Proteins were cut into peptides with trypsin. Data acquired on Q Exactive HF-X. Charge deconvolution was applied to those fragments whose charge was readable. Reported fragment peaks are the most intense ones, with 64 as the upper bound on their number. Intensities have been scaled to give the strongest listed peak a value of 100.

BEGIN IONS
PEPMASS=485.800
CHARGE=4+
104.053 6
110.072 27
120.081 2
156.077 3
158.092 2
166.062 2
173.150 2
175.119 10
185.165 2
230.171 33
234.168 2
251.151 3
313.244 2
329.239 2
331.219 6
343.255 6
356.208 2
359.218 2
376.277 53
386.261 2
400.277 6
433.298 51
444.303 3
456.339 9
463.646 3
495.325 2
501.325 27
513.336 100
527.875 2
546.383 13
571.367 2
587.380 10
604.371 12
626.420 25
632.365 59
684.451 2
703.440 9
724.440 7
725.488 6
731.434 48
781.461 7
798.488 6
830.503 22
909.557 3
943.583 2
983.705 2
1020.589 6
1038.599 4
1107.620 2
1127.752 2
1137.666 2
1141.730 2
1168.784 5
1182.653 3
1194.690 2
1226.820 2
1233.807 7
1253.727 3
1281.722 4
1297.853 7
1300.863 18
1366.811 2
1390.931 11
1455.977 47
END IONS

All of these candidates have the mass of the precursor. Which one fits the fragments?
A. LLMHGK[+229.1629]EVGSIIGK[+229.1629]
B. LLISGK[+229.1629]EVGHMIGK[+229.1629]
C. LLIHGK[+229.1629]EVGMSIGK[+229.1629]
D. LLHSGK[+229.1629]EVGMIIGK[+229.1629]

A. b and y ions that find a matching peak: 8 for A, 3 for B, 3 for C and 4 for D.

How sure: very strong, 99%
Peak identities: 104.053 = imm. M, 110.072 = imm. H, 230.171 = whole tag, 376.277 = y1, 433.298 = y2, 546.383 = y3, 632.365 = b10-H2O++, 909.557 = b6, 1020.589 = b7-H2O, 1038.599 = b7, 1137.666 = b8, 1194.690 = b9, 1253.727 = a10, 1281.722 = b10